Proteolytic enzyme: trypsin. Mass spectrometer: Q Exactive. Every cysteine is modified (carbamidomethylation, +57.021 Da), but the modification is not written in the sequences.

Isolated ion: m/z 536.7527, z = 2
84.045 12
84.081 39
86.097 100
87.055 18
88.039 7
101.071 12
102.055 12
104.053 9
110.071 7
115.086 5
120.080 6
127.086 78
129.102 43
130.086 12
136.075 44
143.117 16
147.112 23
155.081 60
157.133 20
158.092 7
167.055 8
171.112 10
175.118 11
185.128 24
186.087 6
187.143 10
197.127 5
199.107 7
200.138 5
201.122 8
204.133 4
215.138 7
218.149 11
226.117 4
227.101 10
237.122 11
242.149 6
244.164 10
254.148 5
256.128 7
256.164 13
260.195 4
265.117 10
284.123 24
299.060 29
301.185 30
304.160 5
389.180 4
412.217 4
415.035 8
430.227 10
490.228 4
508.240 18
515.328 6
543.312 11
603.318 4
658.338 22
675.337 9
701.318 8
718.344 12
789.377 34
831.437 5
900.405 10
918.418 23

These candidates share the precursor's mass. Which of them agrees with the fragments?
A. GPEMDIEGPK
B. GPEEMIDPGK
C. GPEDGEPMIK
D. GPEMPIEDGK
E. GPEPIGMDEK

Choice A (GPEMDIEGPK).

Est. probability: 0.99
Assignments: 86.097 imm L/I | 127.086 a2+ | 155.081 b2+ | 129.102 y1-H2O+ | 84.081 imm K-NH3 | 789.377 y7+ | 301.185 y3+ | 284.123 b3+ | 147.112 y1+ | 918.418 y8+ | 658.338 y6+ | 508.240 y9++ | 102.055 imm E | 130.086 y1-NH3+ | 84.045 imm E-H2O | 543.312 y5+ | 244.164 y2+ | 900.405 y8-H2O+ | 430.227 y4+ | 227.101 int(PE) | 104.053 imm M | 199.107 int(PE-CO) | 88.039 imm D | 256.128 a3+ | 412.217 y4-H2O+